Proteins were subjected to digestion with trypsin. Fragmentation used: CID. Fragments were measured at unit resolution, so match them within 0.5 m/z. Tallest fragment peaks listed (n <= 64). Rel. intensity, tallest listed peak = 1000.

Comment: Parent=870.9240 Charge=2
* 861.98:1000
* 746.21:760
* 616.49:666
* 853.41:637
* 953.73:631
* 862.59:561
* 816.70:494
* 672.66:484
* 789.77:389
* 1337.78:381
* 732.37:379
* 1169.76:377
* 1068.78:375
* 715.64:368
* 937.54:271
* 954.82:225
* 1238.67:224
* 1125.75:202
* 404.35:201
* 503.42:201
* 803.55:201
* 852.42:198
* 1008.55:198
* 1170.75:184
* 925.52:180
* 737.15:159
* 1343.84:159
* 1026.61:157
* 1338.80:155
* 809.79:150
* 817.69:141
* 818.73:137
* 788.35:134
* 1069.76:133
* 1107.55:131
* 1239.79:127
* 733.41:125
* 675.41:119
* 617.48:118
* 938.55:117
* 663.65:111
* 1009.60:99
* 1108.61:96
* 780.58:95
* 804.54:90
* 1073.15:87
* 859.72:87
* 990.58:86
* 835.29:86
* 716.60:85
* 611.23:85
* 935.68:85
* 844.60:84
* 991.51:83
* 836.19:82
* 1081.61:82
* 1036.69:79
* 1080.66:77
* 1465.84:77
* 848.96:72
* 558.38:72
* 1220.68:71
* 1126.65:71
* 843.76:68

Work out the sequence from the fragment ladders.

The neutral mass is 1739.833 Da for the 2+ precursor at m/z 870.9240.

In the y series, reading runs from the C-terminus and begins at water plus a proton (19.018):
y(n) 404.35: +385.33 = an unassigned stretch
y(n) 503.42: +99.07 = V
y(n) 616.49: +113.07 = L/I
y(n) 715.64: +99.15 = V
y(n) 816.70: +101.06 = T
y(n) 953.73: +137.03 = H
y(n) 1068.78: +115.05 = D
y(n) 1169.76: +100.98 = T
y(n) 1343.84: +174.08 = possibly S + S
Step from the final y ion to the whole peptide (MH+): 397.00 = an unassigned stretch

From the N-terminus, the b series, with one proton (1.007) as its origin:
b(n) 788.35: +787.34 = an unassigned stretch
b(n) 925.52: +137.17 = H
b(n) 1026.61: +101.09 = T
b(n) 1125.75: +99.14 = V
b(n) 1238.67: +112.92 = L/I
b(n) 1337.78: +99.11 = V
b(n) 1465.84: +128.06 = K/Q
End of the b ladder to MH+ - H2O: 256.99 = possibly A + W, or C(+57.02) + P, or E + K/Q, or R + T

What the steps support is (397.00 Da)(174.08 Da)TDHTVLV(K/Q)(256.99 Da); they leave the rest open. Leu and Ile weigh the same, so both are written L.

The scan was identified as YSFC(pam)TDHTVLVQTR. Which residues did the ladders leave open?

The gap of 397.00 is YSF, calculated 397.164.
The gap of 174.08 is C(pam), calculated 174.046.
The gap of 256.99 is TR, calculated 257.149.
Peptide mass: 1739.830 Da (calculated).

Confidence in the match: fairly high, 90%
Ions assigned:
- precursor-H2O^2+, 861.98
- y12^2+, 746.21
- y5, 616.49
- y8, 953.73
- y7, 816.70
- y11^2+, 672.66
- y13^2+, 789.77
- b11, 1337.78
- y10, 1169.76
- y9, 1068.78
- y6, 715.64
- y8 isotope, 954.82
- b10, 1238.67
- b9, 1125.75
- y3, 404.35
- y4, 503.42
- b8-H2O, 1008.55
- y10 isotope, 1170.75
- b7, 925.52
- y11, 1343.84
- b8, 1026.61
- b11 isotope, 1338.80
- y7 isotope, 817.69
- b6, 788.35
- y9 isotope, 1069.76
- b9-H2O, 1107.55
- b10 isotope, 1239.79
- y5 isotope, 617.48
- y11-H2O^2+, 663.65
- b8-H2O isotope, 1009.60
- b9-H2O isotope, 1108.61
- y6 isotope, 716.60
- y8-H2O, 935.68
- b12, 1465.84
- b10-H2O, 1220.68
- b9 isotope, 1126.65